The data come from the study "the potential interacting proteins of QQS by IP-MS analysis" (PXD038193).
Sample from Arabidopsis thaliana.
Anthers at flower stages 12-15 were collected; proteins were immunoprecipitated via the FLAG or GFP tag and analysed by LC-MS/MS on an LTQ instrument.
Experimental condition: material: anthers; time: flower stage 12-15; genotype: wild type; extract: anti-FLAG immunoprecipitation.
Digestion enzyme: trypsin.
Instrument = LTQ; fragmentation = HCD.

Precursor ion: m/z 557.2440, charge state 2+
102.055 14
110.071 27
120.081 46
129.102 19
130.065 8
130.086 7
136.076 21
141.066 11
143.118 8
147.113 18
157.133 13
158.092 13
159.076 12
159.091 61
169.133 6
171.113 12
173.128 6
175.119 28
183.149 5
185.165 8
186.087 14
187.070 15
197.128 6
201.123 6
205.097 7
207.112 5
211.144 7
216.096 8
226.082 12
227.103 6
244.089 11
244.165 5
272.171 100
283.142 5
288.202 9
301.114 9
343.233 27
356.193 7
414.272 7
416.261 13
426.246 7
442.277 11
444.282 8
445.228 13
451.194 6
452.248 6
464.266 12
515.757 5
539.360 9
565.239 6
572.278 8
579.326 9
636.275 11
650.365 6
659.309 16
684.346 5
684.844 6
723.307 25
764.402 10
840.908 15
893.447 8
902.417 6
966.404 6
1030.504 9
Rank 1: FGWSANM[Oxidation]ER (0.99)
Theoretical neutral mass: 1112.4709 Da | Explained intensity: 29% | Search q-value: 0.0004 | Neutral mass: 1112.473 Da | Order not fixed by the main ion series: M7-E8
Interpreted peaks: {"imm E": 102.055, "imm F": 120.081, "y1-NH3": 158.092, "imm W": 159.091, "y1": 175.119, "b2": 205.097, "y3": 451.194, "y4": 565.239, "y5-CH4SO": 572.278, "y5": 636.275, "y6-CH4SO": 659.309, "y6": 723.307, "y8": 966.404}
Likely interfering peptide: IGENEPSEHSIHENAYGLAR (4+), giving b2 171.113, y4 416.261, y5 579.326, y6 650.365, y7 764.402, y8 893.447, y9 1030.504